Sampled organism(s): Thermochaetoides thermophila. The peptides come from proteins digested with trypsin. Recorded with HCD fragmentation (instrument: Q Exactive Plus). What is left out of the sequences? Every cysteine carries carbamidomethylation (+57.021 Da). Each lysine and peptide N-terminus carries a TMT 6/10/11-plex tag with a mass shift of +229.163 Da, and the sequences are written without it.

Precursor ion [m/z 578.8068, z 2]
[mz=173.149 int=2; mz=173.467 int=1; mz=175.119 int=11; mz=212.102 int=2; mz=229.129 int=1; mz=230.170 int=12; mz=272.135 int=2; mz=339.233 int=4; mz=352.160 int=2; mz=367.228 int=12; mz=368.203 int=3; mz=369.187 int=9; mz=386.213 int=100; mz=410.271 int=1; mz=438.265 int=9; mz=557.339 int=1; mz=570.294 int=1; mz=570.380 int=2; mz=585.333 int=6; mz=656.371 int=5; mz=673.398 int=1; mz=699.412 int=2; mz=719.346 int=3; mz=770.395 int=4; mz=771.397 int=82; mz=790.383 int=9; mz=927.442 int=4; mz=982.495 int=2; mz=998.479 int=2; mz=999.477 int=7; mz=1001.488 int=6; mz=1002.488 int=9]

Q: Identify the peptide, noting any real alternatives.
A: HAFADPNR
Confidence in the match: 99%

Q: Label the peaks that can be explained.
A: y(1) = 175.119; int(PN) = 212.102; intact tag = 230.170; y(2)-NH3 = 272.135; a(1) = 339.233; b(1) = 367.228; y(3)-H2O = 368.203; y(3)-NH3 = 369.187; y(3) = 386.213; a(2) = 410.271; b(2) = 438.265; a(3) = 557.339; p-NH3^2 = 570.294; b(3) = 585.333; b(4) = 656.371; y(6) = 719.346; b(5) = 771.397; y(7) = 790.383; b(7) = 982.495

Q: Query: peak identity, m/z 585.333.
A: The peak at m/z 585.333 is the ion b(3), which here means the first 3 residues (HAF), charge 1+.

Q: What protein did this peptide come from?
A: Acetyl-coenzyme A synthetase (CTHT_0004420, G0RZW2, Chaetomium thermophilum), residues 468 to 475.